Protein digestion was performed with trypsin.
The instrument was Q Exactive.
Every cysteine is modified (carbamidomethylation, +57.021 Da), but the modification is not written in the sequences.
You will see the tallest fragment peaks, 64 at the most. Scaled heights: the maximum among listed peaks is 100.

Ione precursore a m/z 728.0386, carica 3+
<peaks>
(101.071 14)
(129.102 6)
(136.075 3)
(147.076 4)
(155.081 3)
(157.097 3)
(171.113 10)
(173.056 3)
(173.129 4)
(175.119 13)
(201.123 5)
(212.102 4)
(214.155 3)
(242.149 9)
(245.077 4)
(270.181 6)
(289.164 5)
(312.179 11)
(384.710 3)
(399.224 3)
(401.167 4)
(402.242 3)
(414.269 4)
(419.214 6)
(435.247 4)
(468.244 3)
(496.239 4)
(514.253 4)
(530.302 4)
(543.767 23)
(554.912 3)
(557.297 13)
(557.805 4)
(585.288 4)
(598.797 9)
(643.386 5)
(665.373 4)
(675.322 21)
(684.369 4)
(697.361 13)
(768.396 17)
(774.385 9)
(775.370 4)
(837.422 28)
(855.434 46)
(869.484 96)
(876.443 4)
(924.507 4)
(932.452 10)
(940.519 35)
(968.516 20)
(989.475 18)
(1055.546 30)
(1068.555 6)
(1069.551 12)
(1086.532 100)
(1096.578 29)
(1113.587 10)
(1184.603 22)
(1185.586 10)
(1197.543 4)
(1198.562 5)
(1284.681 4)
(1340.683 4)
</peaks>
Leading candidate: [+43.0058]-EGRPTLASIQPGGTVSFEHR, 0.80
Peak identities:
* 101.071 = Q immonium
* 155.081 = PG internal
* 173.056 = b_1
* 173.129 = SI-CO internal
* 175.119 = y_1
* 201.123 = SI internal
* 212.102 = PGG internal
* 214.155 = IQ-CO internal
* 242.149 = IQ internal
* 312.179 = y_2
* 384.710 = b_7++
* 419.214 = b_8-H2O++
* 543.767 = y_10++
* 598.797 = y_11-H2O++
* 675.322 = y_5
* 697.361 = b_6
* 768.396 = b_7
* 774.385 = y_6
* 837.422 = b_8-H2O
* 855.434 = b_8
* 932.452 = y_8
* 940.519 = a_9
* 968.516 = b_9
* 989.475 = y_9
* 1086.532 = y_10
* 1096.578 = b_10
* 1197.543 = y_11-NH3